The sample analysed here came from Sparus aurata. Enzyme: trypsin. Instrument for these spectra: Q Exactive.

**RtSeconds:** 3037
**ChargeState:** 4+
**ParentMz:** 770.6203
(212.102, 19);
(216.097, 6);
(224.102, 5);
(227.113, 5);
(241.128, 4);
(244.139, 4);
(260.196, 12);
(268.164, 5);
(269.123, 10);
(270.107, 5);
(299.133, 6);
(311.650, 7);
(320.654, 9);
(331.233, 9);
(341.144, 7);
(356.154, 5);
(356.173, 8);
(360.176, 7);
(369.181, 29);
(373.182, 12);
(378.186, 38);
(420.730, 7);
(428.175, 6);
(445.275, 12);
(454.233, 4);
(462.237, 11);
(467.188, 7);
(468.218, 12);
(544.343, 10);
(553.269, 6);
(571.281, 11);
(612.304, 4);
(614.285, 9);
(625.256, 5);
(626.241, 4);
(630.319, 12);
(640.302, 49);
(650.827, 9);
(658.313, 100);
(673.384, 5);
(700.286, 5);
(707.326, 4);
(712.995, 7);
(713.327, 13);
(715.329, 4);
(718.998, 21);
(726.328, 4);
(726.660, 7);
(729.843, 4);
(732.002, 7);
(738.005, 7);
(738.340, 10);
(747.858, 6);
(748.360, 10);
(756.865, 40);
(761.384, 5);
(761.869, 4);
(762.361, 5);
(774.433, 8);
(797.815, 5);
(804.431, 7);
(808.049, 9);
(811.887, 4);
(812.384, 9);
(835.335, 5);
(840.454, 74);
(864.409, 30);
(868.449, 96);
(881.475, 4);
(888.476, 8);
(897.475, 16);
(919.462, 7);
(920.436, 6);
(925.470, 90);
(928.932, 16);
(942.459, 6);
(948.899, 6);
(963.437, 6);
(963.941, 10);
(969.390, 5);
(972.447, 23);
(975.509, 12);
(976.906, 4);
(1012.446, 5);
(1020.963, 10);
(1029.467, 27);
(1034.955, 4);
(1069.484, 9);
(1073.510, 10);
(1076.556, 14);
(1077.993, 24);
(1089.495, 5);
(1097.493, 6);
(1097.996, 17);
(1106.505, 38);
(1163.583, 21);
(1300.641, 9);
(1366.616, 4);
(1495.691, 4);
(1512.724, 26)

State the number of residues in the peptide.
It contains 29 residues.

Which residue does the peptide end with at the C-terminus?
Lysine, written K.

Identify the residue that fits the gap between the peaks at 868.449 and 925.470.
The step is 57.021; glycine (G) has residue mass 57.021 and matches it.

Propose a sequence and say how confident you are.
SREPTSPIGPNSESQPDHSTSNTEVNAIK (firm, 99%)

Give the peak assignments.
260.196 y2+, 331.233 y3+, 445.275 y4+, 544.343 y5+, 673.384 y6+, 774.433 y7+, 888.476 y8+, 975.509 y9+, 1076.556 y10+, 1163.583 y11+, 1300.641 y12+, 650.827 y12++, 1512.724 y14+, 756.865 y14++, 864.409 y16++, 928.932 y17++, 972.447 y18++, 1029.467 y19++, 1077.993 y20++, 718.998 y20+++, 1106.505 y21++, 738.005 y21+++, 808.049 y23+++, 244.139 b2+, 373.182 b3+, 571.281 b5+, 658.313 b6+, 378.186 b7++, 868.449 b8+, 925.470 b9+, 612.304 b12++, 1495.691 y14-NH3+, 747.858 y14-H2O++, 811.887 y15-H2O++, 812.384 y15-NH3++, 963.437 y18-H2O++, 963.941 y18-NH3++, 1020.963 y19-NH3++, 1069.484 y20-NH3++, 1097.493 y21-H2O++, 1097.996 y21-NH3++, 227.113 b2-NH3+, 356.154 b3-NH3+, 553.269 b5-H2O+, 640.302 b6-H2O+, 320.654 b6-H2O++, 738.340 b7-NH3+, 369.181 b7-H2O++, 454.233 b9-H2O++, 630.319 a6+, 840.454 a8+, 897.475 a9+, 212.102 internal PN, 216.097 internal SQ, 268.164 internal PIG, 269.123 internal GPN, 299.133 internal PNS, 341.144 internal QPD, 428.175 internal PNSE, 625.256 internal PDHSTS, 748.360 y14-H2O++ iso1

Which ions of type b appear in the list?
b2, b3, b5, b6, b7, b8, b9 and b12.

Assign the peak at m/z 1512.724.
The peak at m/z 1512.724 is assigned to y14+, which represents the last 14 residues (PDHSTSNTEVNAIK), charge 1+.

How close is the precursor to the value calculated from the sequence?
From the calculated m/z, 770.6195, an error of +1.0 ppm follows.